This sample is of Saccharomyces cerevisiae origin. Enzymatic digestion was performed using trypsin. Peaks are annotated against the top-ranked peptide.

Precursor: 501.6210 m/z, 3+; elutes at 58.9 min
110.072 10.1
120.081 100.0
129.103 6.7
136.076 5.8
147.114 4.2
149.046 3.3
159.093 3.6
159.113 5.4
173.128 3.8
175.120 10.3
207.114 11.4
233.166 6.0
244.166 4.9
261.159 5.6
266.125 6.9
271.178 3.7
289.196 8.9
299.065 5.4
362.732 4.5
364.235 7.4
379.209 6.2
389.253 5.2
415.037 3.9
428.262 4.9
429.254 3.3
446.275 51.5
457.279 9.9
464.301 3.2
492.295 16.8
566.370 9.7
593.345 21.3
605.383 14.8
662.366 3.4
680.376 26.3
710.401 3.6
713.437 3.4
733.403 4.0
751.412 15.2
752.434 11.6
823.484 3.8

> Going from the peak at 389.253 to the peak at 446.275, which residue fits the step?
For a gap of 57.022, the match is glycine (G), with residue mass 57.021.

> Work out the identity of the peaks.
175.12 y1 +R, 389.25 y3 +TI, 446.28 y4 +G, 593.35 y5 +F, 680.38 y6 +S, 751.41 y7 +A, 364.24 b3 +ILH, 492.30 b4 +Q, 605.38 b5 +I, 823.48 b7 +FA, 271.18 y2-NH3, 428.26 y4-H2O, 662.37 y6-H2O, 733.40 y7-H2O, 464.30 a4, 233.17 internal IF-CO, 261.16 internal IF, 266.13 internal HQ, 379.21 internal LHQ, 110.07 imm(H), 120.08 imm(F)

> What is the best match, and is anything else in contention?
ILHQIFASFGTIR
Certainty: high
Lower-ranked matches: none

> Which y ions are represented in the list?
y1, y3, y4, y5, y6 and y7.

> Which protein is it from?
Mitochondrial MRF1 N(5)-glutamine methyltransferase MTQ1 (MTQ1, P53944), residues 288 to 300.

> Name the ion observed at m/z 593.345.
Peak at m/z 593.345, assigned y5: the last 5 residues (FGTIR), charge 1+.

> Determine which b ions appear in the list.
b3, b4, b5 and b7.